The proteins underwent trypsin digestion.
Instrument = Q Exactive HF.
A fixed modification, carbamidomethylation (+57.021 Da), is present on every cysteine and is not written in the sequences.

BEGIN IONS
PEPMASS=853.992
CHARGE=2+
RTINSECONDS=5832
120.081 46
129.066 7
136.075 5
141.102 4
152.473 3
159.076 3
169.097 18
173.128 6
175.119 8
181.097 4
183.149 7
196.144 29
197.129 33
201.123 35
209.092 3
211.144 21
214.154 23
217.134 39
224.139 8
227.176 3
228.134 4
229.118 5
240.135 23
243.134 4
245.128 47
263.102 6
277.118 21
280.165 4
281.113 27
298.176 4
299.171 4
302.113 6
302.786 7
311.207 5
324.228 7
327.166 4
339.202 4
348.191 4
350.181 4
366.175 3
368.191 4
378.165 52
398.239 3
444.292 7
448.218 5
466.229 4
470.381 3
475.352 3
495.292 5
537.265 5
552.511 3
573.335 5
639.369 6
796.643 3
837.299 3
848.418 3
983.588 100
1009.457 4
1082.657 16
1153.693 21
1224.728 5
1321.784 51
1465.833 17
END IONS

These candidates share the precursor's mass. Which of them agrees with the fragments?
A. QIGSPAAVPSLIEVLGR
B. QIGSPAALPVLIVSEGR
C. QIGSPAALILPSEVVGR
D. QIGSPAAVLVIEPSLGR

The answer is A, QIGSPAAVPSLIEVLGR.

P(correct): 99%
Matched peaks: {"175.12": "y1", "444.29": "y4", "573.34": "y5", "983.59": "y9", "1082.66": "y10", "1153.69": "y11", "1224.73": "y12", "1321.78": "y13", "1465.83": "y15", "299.17": "b3", "224.14": "b2-H2O", "368.19": "b4-H2O", "466.23": "b5-NH3", "537.27": "b6-NH3", "214.15": "a2", "240.14": "PAA internal", "280.17": "PSL-H2O internal", "298.18": "PSL internal", "327.17": "SPAA internal", "339.20": "PAAV internal", "639.37": "PSLIEV internal"}